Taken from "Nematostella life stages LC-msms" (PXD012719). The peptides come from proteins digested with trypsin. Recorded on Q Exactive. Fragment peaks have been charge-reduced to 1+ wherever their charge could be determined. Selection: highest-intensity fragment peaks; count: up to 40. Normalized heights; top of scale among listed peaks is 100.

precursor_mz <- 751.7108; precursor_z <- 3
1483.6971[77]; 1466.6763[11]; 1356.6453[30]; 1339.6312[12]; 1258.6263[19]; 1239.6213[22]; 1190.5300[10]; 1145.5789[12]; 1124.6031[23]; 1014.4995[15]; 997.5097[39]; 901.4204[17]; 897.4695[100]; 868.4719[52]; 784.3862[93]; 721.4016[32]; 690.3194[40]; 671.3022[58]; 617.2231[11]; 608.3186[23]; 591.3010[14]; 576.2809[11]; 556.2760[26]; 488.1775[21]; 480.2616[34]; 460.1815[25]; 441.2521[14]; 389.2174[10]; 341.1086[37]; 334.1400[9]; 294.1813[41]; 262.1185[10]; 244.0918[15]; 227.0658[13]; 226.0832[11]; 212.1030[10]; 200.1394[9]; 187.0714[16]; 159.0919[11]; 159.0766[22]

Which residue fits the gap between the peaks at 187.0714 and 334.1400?
Between the peaks lies a gap of 147.0686, matching phenylalanine (F), for which the residue mass is 147.0684.

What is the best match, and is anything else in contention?
1. DAFNKNPNLDNLLLDDFFK | 99%

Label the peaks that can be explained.
159.0766: a2, 187.0714: b2, 212.1030: internal NP, 262.1185: internal FN, 294.1813: y2, 334.1400: b3, 441.2521: y3, 556.2760: y4, 576.2809: b5, 671.3022: y5, 690.3194: b6, 784.3862: y6, 897.4695: y7, 901.4204: b8, 1014.4995: b9, 1124.6031: y9, 1239.6213: y10, 1339.6312: b12-NH3, 1356.6453: b12

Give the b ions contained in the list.
b2, b3, b5, b6, b8, b9 and b12.

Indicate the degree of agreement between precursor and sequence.
The m/z calculates to 751.7111, so the error is -0.3 ppm.